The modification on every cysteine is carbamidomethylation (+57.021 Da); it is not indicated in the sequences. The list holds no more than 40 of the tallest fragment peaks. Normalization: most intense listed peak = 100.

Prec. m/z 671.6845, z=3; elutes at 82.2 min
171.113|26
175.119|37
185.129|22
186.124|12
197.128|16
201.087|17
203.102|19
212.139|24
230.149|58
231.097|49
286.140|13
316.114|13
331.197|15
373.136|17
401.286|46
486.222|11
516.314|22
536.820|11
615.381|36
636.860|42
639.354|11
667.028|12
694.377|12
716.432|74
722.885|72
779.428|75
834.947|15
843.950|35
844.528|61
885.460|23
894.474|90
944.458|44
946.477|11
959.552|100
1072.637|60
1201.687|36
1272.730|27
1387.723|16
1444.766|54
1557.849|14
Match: AVLAEDALTGKPWNEATAR (possible)
Peak annotations:
171.113: b2
175.119: y1
944.458: y8

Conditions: Taxonomy: Cupriavidus metallidurans CH34. Protease: trypsin. Recorded with HCD fragmentation (instrument: Orbitrap Exploris 480).